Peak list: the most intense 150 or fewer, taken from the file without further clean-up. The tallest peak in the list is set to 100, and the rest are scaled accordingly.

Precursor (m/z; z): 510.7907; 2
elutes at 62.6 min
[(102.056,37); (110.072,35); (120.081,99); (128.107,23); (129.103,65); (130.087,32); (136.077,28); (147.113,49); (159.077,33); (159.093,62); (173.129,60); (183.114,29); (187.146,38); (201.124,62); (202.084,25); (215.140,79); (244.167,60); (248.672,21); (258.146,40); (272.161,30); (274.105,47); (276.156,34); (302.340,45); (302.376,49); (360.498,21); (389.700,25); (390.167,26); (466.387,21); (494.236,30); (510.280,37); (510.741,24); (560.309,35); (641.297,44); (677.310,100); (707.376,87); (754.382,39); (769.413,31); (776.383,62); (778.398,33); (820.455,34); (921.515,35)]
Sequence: VTLFNTTPK
Confidence in the match: 0.99
Next best: none in contention
Molecular formula: C47H77N11O14 | Calculated monoisotopic mass: 1019.5651 Da | Error: +1.7 ppm | Matched intensity: 37% | Cleavages seen: 6 of 8 | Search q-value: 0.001
Peaks accounted for: 120.081 = imm. F, 707.376 = y6+, 129.103 = y1-H2O+, 201.124 = b2+, 173.129 = a2+, 244.167 = y2+, 147.113 = y1+, 560.309 = y5+, 921.515 = y8+, 820.455 = y7+, 130.087 = y1-NH3+, 183.114 = b2-H2O+

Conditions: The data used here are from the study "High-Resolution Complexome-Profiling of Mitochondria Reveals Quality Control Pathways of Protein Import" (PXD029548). This sample is of Saccharomyces cerevisiae origin. Conditions of this sample: material: isolated mitochondria; extract: digitonin-solubilised protein complexes, blue native gel slice; fraction: gel slice 113. Enzymatic digestion was performed using trypsin. Instrument used: Orbitrap Exploris 480.